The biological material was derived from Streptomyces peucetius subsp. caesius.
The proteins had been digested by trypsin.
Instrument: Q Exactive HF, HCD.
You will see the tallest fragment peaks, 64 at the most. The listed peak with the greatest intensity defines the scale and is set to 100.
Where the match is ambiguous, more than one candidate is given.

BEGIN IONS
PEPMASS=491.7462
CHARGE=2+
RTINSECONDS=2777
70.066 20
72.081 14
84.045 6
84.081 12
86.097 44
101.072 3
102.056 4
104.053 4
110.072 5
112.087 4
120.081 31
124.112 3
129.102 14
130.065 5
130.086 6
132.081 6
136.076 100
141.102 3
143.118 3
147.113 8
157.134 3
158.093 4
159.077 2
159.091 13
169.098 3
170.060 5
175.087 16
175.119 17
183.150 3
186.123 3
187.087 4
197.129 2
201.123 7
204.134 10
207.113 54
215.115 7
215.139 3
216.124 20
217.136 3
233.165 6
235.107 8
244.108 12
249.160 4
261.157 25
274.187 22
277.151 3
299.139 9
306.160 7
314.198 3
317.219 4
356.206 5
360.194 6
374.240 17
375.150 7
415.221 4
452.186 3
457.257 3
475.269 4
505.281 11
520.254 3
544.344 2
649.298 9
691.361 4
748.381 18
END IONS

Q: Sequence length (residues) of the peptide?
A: It has 9 residues.

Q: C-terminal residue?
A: K (lysine).

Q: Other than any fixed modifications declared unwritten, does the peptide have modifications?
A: No reportable modification.

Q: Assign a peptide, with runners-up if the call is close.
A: AYGWMLGGK
Match probability: 99%
Next best: none in contention

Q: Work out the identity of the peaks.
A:
- 147.113: y_1
- 204.134: y_2
- 261.157: y_3
- 374.240: y_4
- 505.281: y_5
- 691.361: y_6
- 748.381: y_7
- 235.107: b_2
- 129.102: y_1-H2O
- 130.086: y_1-NH3
- 186.123: y_2-H2O
- 207.113: a_2
- 244.108: internal GW
- 375.150: internal GWM
- 84.081: immonium K-NH3
- 86.097: immonium L/I
- 104.053: immonium M
- 136.076: immonium Y
- 159.091: immonium W